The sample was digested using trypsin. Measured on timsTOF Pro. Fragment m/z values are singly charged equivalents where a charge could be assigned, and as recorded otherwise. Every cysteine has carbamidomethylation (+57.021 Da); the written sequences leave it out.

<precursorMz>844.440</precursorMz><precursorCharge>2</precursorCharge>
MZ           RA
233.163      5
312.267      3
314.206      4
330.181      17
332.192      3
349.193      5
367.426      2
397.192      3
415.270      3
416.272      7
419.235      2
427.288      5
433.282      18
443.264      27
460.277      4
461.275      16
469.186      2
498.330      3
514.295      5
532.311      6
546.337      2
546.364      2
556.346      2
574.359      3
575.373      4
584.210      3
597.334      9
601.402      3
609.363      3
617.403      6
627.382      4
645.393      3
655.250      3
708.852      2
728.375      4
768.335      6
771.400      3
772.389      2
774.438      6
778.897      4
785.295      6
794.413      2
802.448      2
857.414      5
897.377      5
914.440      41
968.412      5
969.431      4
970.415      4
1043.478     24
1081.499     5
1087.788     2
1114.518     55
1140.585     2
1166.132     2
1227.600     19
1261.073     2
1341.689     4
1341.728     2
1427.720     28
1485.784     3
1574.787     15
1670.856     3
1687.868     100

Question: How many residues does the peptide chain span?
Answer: It has 15 residues.

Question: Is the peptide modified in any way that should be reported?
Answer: No, none.

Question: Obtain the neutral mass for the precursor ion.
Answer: It is 1686.865 Da, since (m/z − 1.00728) × 2 gives that value.

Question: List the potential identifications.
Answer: IFSIIAEGEMHEAIK
Reliability: near certain

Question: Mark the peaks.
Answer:
  1687.868 prec
  1114.518 y10
  914.440 y8
  1427.720 y13
  443.264 b4-H2O
  1043.478 y9
  1227.600 y11
  433.282 a4
  330.181 b3-H2O
  461.275 b4
  1574.787 y14
  597.334 y5
  774.438 b7
  617.403 a6
  857.414 y7
  233.163 a2
  728.375 y6
  460.277 y4
  314.206 y3-NH3
  627.382 b6-H2O
  778.897 y14-H2O(2+)
  574.359 b5
  645.393 b6
  556.346 b5-H2O
  469.186 internal-MHEA
  546.364 a5

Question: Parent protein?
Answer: Importin-5 (Ipo5, Q8BKC5), residues 1038 to 1052.

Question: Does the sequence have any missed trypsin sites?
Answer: None present.

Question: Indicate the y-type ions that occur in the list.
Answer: y4, y5, y6, y7, y8, y9, y10, y11, y13 and y14.

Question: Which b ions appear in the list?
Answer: b4, b5, b6 and b7.